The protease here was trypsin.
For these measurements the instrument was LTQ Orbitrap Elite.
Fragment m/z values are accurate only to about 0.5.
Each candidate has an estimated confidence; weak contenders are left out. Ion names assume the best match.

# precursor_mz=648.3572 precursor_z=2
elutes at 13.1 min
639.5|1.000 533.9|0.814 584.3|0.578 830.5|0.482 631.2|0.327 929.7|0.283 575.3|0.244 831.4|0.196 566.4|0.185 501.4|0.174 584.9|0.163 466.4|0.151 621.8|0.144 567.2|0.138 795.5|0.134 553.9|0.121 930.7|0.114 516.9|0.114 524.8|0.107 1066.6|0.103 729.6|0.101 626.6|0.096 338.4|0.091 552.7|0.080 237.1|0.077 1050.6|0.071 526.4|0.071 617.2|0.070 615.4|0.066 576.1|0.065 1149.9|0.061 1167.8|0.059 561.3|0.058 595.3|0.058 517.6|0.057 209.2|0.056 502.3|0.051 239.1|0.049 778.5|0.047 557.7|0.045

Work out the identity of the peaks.
639.5 precursor-H2O²⁺ | 533.9 y10²⁺ | 584.3 y11²⁺ | 830.5 y8 | 929.7 y9 | 575.3 b11²⁺ or y11-H2O²⁺ | 831.4 y8 iso1 | 501.4 y5 | 466.4 b4 | 795.5 b7 | 930.7 y9 iso1 | 524.8 y10-H2O²⁺ | 1066.6 y10 | 729.6 y7 | 1050.6 b10 | 615.4 y6 | 1167.8 y11 | 502.3 y5 iso1 | 778.5 b7-NH3

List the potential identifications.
{"KTHVTNNPGTVK": "99%"}

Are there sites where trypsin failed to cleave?
Cleavage did not occur after K1; the total is 1.

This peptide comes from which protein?
PDZ and LIM domain 5 (Pdlim5, Q9CRA2), residues 98 to 109.

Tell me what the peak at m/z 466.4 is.
The m/z 466.4 peak is b4, meaning the first 4 residues (KTHV), charge 1+.

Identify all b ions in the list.
b4, b7 and b10.